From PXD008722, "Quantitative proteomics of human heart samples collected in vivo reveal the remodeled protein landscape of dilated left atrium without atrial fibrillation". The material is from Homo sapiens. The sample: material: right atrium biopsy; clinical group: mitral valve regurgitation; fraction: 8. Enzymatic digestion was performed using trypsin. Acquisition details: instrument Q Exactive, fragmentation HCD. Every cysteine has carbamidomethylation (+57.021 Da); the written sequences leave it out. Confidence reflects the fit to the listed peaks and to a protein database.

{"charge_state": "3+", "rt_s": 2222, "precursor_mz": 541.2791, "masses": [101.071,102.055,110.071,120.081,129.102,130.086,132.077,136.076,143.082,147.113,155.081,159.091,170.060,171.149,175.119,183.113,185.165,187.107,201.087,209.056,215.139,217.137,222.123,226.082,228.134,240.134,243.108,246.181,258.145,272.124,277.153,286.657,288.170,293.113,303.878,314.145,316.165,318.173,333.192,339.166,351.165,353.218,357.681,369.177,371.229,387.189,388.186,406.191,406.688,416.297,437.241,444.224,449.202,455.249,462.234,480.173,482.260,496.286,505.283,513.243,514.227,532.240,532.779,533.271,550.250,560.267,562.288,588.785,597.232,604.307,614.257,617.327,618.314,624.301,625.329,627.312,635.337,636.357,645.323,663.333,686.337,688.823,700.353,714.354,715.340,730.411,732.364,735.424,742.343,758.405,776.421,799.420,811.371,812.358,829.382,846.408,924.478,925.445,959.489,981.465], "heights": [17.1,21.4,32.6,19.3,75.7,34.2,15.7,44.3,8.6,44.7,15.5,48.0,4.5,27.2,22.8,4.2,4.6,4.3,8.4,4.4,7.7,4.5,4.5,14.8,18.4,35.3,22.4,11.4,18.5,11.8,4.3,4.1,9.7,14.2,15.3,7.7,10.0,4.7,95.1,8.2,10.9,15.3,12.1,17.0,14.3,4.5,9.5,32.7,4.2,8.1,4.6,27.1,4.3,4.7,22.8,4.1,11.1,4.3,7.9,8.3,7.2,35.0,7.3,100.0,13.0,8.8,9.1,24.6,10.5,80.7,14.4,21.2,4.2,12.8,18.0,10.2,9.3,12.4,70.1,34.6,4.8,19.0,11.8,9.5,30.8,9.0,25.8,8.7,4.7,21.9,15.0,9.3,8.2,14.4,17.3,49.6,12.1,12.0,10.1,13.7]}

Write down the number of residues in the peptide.
13 residues in total.

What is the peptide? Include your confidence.
EKEYLLNQAAEWK
Confidence: 0.99

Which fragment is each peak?
533.271 (y4), 333.192 (y2), 604.307 (y5), 129.102 (y1-H2O), 645.323 (b11++), 846.408 (y7), 159.091 (immonium W), 147.113 (y1), 136.076 (immonium Y), 240.134 (b2-H2O), 532.240 (b4-H2O), 663.333 (b5), 130.086 (y1-NH3), 715.340 (y6-NH3), 444.224 (y3-H2O), 732.364 (y6), 462.234 (y3), 243.108 (NQ internal), 758.405 (b6-H2O), 102.055 (a1), 258.145 (b2), 228.134 (LN internal), 829.382 (y7-NH3), 101.071 (immonium Q), 369.177 (b3-H2O), 776.421 (b6), 293.113 (EY internal), 550.250 (b4), 357.681 (y6-H2O++), 272.124 (AAE internal), 959.489 (y8), 316.165 (y2-NH3), 714.354 (y6-H2O), 635.337 (a5), 143.082 (AA internal), 201.087 (AE internal), 314.145 (NQA internal), 387.189 (b3), 277.153 (YL internal)

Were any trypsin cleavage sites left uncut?
1 left uncut: after K2.

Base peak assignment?
m/z 533.271 is due to y4, that is, the last 4 residues (AEWK), charge 1+.

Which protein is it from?
Beta-taxilin (TXLNB, Q8N3L3), residues 331 to 343.